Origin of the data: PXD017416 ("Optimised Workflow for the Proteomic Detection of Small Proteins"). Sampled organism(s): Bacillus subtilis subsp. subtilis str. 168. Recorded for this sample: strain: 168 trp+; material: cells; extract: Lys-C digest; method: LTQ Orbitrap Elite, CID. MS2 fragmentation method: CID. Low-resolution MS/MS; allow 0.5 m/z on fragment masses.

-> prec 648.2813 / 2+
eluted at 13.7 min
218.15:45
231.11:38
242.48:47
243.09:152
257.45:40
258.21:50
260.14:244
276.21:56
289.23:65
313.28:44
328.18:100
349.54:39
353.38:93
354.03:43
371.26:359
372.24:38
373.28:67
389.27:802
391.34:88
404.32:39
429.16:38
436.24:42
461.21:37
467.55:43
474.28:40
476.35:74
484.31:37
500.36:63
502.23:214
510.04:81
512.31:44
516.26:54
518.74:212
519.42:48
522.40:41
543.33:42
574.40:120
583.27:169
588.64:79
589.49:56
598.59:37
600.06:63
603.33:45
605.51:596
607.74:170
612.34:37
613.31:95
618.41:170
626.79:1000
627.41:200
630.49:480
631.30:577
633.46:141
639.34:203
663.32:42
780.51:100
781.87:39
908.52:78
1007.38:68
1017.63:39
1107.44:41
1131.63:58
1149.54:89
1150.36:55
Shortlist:
1. (+43.01)-SEQQM(+15.99)TNEAAK [probable, 85%]
Mods: carbamylation on the N-terminus and oxidation on M5; Formula: C49H82N16O23S; Calculated mass: 1294.5459 Da; Bond coverage: 8 of 10; Protein match: Coproheme decarboxylase (chdC, P39645); Organism: Bacillus subtilis
Annotation: 218.15 -> y2, 289.23 -> y3, 633.46 -> y6, 780.51 -> y7, 908.52 -> y8, 518.74 -> y9²⁺, 583.27 -> y10²⁺, 260.14 -> b2, 516.26 -> b4, 663.32 -> b5, 1007.38 -> b8, 1149.54 -> b10, 510.04 -> y9-H2O²⁺, 574.40 -> y10-H2O²⁺, 371.26 -> b3-NH3, 1131.63 -> b10-H2O, 639.34 -> parent-H2O²⁺, 372.24 -> b3-NH3+i, 1150.36 -> b10+i